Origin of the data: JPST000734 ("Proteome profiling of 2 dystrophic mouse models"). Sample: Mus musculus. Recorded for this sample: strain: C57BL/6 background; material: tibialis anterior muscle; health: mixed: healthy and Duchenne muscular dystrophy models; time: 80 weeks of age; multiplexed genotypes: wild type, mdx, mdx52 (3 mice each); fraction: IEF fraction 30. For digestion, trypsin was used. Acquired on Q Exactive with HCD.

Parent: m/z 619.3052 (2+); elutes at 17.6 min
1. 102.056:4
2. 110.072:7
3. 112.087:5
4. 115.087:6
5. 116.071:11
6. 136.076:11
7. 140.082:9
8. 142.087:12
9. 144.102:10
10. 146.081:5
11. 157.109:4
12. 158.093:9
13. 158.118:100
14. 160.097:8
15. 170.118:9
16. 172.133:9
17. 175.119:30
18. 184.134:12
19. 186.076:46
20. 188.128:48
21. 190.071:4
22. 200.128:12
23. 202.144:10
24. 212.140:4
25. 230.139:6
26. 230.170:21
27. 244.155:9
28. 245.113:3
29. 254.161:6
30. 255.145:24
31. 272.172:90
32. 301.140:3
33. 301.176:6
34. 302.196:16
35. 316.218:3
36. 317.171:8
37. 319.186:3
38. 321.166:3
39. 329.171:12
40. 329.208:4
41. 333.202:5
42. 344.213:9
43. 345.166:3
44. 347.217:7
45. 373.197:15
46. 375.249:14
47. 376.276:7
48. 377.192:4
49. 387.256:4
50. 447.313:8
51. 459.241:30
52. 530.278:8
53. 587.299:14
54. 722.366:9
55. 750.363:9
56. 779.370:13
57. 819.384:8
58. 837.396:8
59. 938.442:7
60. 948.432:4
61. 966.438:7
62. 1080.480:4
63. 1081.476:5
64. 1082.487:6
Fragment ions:
175.119	y1+ +R
272.172	y2+ +P
779.370	y7+
344.213	b1+ +[+229.1629]-N
459.241	b2+ +D
530.278	b3+ +A
587.299	b4+ +G
750.363	b5+ +Y
837.396	b6+ +S
966.438	b7+ +E
157.109	y1-H2O+
158.093	y1-NH3+
254.161	y2-H2O+
255.145	y2-NH3+
819.384	b6-H2O+
948.432	b7-H2O+
316.218	a1+
722.366	a5+
938.442	a7+
102.056	immonium E
112.087	immonium R-NH3
136.076	immonium Y
230.170	tag ion
Leading candidate: [+229.1629]-NDAGYSEPR - 99%
Mods: a TMT 6/10/11-plex tag on the N-terminus
Precursor mass error: +1.7 ppm
Explained intensity: 41%
Protein: Titin (Ttn, A2ASS6)
Species: Mus musculus
Order not fixed by the main ion series: none